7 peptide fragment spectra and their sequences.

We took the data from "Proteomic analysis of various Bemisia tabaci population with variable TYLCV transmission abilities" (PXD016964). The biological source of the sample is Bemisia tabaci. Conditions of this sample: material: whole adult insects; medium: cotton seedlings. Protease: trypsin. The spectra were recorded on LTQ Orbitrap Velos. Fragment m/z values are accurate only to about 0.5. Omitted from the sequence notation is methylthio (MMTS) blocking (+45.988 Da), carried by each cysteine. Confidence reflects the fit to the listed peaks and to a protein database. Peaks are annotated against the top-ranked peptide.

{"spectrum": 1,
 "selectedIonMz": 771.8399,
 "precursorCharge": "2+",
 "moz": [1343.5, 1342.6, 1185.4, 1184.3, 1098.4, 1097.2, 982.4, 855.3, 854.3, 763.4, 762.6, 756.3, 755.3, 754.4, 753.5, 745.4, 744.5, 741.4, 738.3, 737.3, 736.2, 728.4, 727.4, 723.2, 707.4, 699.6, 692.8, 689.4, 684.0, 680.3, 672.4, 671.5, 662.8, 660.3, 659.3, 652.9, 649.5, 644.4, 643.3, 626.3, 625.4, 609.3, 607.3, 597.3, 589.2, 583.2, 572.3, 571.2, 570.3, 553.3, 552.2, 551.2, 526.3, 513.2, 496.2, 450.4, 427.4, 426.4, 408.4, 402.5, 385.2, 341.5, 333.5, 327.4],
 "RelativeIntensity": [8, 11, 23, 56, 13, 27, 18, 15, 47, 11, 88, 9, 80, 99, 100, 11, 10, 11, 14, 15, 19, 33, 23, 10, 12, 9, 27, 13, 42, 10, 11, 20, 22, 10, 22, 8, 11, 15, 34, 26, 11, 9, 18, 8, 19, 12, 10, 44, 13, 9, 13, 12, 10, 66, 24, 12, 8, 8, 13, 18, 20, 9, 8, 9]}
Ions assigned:
m/z 551.2: y5
m/z 680.3: y6
m/z 692.8: y13 2+
m/z 762.6: precursor-H2O 2+
m/z 854.3: y8
m/z 855.3: y8 isotope
m/z 982.4: y9
m/z 1097.2: y10
m/z 1098.4: y10 isotope
m/z 1184.3: y11
m/z 1185.4: y11 isotope
Best candidate: ASSISDQSSETSSEK, 99%
Modified residues: none; Elemental formula: C59H99N17O31; Matched intensity: 24%; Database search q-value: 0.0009

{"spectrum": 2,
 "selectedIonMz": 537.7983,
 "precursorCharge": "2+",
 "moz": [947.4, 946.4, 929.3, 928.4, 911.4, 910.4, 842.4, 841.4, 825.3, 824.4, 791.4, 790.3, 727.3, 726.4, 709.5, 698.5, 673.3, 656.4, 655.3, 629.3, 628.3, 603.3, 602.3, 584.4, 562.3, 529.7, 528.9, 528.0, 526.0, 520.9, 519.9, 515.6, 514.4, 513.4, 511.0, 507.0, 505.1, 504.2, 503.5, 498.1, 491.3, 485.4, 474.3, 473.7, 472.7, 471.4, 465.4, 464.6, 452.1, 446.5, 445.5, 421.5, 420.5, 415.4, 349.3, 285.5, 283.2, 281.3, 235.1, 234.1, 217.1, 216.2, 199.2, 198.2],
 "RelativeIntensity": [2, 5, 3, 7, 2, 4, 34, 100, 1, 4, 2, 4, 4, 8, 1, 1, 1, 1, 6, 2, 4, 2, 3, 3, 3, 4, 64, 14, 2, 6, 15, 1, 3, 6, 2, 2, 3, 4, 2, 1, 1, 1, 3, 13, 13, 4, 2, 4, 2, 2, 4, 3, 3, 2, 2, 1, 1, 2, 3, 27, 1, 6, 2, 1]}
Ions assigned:
m/z 234.1: y2
m/z 513.4: b4
m/z 528.9: precursor-H2O 2+
m/z 562.3: y6
m/z 584.4: b5
m/z 655.3: b6
m/z 656.4: b6 isotope
m/z 726.4: b7
m/z 727.3: b7 isotope
m/z 790.3: y8
m/z 791.4: y8 isotope
m/z 824.4: b8-NH3
m/z 825.3: b8-NH3 isotope
m/z 841.4: b8
m/z 842.4: b8 isotope
m/z 910.4: b9-H2O
m/z 946.4: y9
m/z 947.4: y9 isotope
Best candidate: KRVEAAADSK, 99%
Modified residues: none; Elemental formula: C44H79N15O16; Matched intensity: 63%; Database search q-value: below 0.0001

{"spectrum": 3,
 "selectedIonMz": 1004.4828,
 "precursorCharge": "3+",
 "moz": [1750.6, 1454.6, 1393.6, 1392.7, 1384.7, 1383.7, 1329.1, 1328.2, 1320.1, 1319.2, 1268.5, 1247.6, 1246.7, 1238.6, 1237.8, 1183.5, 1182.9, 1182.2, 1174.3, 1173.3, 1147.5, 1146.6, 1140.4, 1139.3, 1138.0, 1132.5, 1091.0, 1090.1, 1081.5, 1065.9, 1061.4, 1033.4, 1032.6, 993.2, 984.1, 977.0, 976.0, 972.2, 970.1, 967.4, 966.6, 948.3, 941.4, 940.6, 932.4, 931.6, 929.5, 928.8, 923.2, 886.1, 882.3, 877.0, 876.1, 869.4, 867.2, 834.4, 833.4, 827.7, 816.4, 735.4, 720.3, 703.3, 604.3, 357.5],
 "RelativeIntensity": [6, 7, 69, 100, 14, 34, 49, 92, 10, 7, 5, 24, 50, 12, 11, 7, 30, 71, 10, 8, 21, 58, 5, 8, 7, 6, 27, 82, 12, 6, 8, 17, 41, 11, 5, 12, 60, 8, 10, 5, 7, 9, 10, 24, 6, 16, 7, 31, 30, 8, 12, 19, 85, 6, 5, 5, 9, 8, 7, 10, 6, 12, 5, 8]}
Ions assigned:
m/z 604.3: y5
m/z 703.3: b6-NH3
m/z 720.3: b6
m/z 735.4: y6
m/z 816.4: b7-NH3
m/z 827.7: y14 2+
m/z 833.4: b7
m/z 834.4: b7 isotope
m/z 876.1: y15 2+
m/z 882.3: y7
m/z 928.8: y24 3+
m/z 931.6: y16-H2O 2+
m/z 940.6: y16 2+
m/z 948.3: b8
m/z 966.6: y25 3+
m/z 976.0: y17 2+
m/z 1032.6: y18 2+
m/z 1061.4: b9
m/z 1065.9: b19 2+
m/z 1081.5: y19-NH3 2+ or y19-H2O 2+
m/z 1090.1: y19 2+
m/z 1132.5: b10
m/z 1139.3: b20 2+
m/z 1146.6: y20 2+
m/z 1182.2: y21 2+
m/z 1237.8: y22-H2O 2+
m/z 1246.7: y22 2+
m/z 1319.2: y23-H2O 2+
m/z 1328.2: y23 2+
m/z 1383.7: y24-H2O 2+
m/z 1392.7: y24 2+
Best candidate: NIEYEAIDIAEPGKEAEKEFMQQNSK, 99%
Modified residues: none; Elemental formula: C130H203N33O47S; Matched intensity: 65%; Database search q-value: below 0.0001

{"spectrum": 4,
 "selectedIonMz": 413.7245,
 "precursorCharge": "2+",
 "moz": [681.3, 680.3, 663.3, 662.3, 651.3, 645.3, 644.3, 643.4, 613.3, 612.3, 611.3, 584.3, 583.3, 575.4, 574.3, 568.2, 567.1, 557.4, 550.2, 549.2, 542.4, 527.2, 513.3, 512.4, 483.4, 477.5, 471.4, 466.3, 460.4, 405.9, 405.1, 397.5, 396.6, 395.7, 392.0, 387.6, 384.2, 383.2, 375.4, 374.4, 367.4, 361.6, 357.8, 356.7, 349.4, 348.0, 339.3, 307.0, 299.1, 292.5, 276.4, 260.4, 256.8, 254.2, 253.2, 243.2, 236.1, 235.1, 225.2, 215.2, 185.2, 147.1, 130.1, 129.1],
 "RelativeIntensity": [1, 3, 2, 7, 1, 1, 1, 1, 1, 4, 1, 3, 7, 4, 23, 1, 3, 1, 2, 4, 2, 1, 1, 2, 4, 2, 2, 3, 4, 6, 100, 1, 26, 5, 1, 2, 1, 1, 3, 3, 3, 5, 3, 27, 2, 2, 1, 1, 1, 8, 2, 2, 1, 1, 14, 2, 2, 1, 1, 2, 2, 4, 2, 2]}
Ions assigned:
m/z 147.1: y1
m/z 243.2: y2-NH3
m/z 253.2: b2
m/z 356.7: y6 2+
m/z 367.4: b3
m/z 405.1: precursor-H2O 2+
m/z 460.4: y4
m/z 466.3: b4
m/z 549.2: b5-H2O
m/z 574.3: y5
m/z 575.4: y5 isotope
m/z 662.3: b6-H2O
m/z 680.3: b6
m/z 681.3: b6 isotope
Best candidate: DHNVTIK, 99%
Modified residues: none; Elemental formula: C35H59N11O12; Matched intensity: 59%; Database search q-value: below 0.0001

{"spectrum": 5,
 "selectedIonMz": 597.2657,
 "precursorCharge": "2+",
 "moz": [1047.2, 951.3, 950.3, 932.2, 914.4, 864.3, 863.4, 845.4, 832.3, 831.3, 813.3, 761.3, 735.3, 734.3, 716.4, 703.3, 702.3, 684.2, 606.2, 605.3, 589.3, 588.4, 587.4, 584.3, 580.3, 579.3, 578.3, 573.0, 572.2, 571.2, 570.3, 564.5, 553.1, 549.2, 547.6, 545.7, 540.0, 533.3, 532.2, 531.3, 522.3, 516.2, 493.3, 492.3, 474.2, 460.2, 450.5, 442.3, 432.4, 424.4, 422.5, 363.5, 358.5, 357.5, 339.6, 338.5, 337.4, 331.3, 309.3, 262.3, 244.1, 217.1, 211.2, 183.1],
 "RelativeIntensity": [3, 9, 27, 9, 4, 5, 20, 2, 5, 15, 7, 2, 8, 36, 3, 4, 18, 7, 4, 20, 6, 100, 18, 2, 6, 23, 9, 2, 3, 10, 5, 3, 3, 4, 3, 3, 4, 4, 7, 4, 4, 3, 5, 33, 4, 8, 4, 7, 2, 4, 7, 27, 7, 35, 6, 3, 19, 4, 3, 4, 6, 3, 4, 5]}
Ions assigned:
m/z 262.3: y2
m/z 331.3: b4
m/z 460.2: b5
m/z 474.2: y4-H2O
m/z 492.3: y4
m/z 493.3: y4 isotope
m/z 571.2: b6-H2O
m/z 572.2: b6-H2O isotope
m/z 588.4: precursor-H2O 2+
m/z 605.3: y5
m/z 606.2: y5 isotope
m/z 684.2: b7-H2O
m/z 702.3: b7
m/z 703.3: b7 isotope
m/z 716.4: y6-H2O
m/z 734.3: y6
m/z 735.3: y6 isotope
m/z 813.3: b8-H2O
m/z 831.3: b8
m/z 832.3: b8 isotope
m/z 845.4: y7-H2O
m/z 863.4: y7
m/z 864.3: y7 isotope
m/z 914.4: b9-H2O
m/z 932.2: b9
m/z 950.3: y8
m/z 951.3: y8 isotope
Best candidate: GGESEELETDK, 90%
Modified residues: none; Elemental formula: C47H76N12O24; Matched intensity: 59%; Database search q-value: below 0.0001

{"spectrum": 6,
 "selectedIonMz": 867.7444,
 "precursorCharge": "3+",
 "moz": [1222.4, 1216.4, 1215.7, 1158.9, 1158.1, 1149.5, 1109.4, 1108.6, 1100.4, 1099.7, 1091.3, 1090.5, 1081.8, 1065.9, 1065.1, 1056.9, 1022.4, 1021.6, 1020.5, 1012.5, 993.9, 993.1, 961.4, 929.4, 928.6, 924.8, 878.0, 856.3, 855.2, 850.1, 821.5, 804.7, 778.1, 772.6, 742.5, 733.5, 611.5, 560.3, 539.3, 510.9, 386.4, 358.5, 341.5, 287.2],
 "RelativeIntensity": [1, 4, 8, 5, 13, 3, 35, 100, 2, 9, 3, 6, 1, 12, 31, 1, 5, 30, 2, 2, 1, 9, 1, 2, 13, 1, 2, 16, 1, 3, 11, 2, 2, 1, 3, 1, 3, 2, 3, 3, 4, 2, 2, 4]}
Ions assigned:
m/z 287.2: b3
m/z 386.4: b4
m/z 510.9: y9 2+
m/z 539.3: y10 2+
m/z 560.3: b6
m/z 611.5: y12 2+
m/z 742.5: y14 2+
m/z 778.1: y15 2+
m/z 821.5: y16 2+
m/z 928.6: y18 2+
m/z 993.1: y19 2+
m/z 1012.5: y20-H2O 2+
m/z 1020.5: y9
m/z 1021.6: y20 2+
m/z 1065.1: y21 2+
m/z 1090.5: a12
m/z 1099.7: y22-H2O 2+
m/z 1108.6: y22 2+
m/z 1158.1: y23 2+
m/z 1215.7: y24 2+
Best candidate: GNDVSSGETLSAYVGSGPPQGTDLHR, 99%
Modified residues: none; Elemental formula: C108H169N33O42; Matched intensity: 70%; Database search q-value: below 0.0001

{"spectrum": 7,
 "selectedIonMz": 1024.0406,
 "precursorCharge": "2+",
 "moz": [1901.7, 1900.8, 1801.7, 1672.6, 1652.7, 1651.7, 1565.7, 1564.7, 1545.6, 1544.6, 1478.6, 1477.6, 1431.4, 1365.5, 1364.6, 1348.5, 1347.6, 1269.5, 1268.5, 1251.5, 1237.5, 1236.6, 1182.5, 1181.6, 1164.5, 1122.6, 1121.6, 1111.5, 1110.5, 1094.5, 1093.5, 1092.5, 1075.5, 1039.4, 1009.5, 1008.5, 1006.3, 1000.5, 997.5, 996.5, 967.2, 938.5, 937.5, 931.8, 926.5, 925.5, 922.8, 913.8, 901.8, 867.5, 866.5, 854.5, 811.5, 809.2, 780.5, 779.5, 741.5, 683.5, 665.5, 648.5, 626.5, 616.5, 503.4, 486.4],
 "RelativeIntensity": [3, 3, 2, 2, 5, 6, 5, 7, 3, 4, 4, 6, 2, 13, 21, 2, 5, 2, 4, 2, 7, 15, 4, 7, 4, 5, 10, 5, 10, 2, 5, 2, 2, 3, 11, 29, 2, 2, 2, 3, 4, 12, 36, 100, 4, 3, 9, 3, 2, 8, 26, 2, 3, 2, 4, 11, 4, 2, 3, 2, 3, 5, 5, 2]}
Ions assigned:
m/z 503.4: y4
m/z 616.5: y5
m/z 665.5: b7-H2O
m/z 779.5: y6
m/z 780.5: y6 isotope
m/z 811.5: b8
m/z 866.5: y7
m/z 867.5: y7 isotope
m/z 922.8: y17-H2O 2+ or y17-NH3 2+
m/z 926.5: b9
m/z 931.8: y17 2+
m/z 937.5: y8
m/z 938.5: y8 isotope
m/z 967.2: y18 2+
m/z 1008.5: y9
m/z 1009.5: y9 isotope
m/z 1039.4: b10
m/z 1092.5: b11-H2O
m/z 1093.5: b11-NH3
m/z 1094.5: b11-NH3 isotope
m/z 1110.5: b11
m/z 1111.5: b11 isotope
m/z 1121.6: y10
m/z 1122.6: y10 isotope
m/z 1164.5: b12-NH3
m/z 1181.6: b12
m/z 1182.5: b12 isotope
m/z 1236.6: y11
m/z 1237.5: y11 isotope
m/z 1251.5: b13-NH3
m/z 1268.5: b13
m/z 1269.5: b13 isotope
m/z 1347.6: y12-NH3
m/z 1348.5: y12-NH3 isotope
m/z 1364.6: y12
m/z 1365.5: y12 isotope
m/z 1477.6: y13
m/z 1478.6: y13 isotope
m/z 1544.6: b15
m/z 1545.6: b15 isotope
m/z 1564.7: y14
m/z 1565.7: y14 isotope
m/z 1651.7: y15
m/z 1652.7: y15 isotope
m/z 1672.6: b16
m/z 1801.7: b17
m/z 1900.8: b18
m/z 1901.7: b18 isotope
Best candidate: NAPLSSIQDLAASYIQEVK, 99%
Modified residues: none; Elemental formula: C90H147N23O31; Matched intensity: 92%; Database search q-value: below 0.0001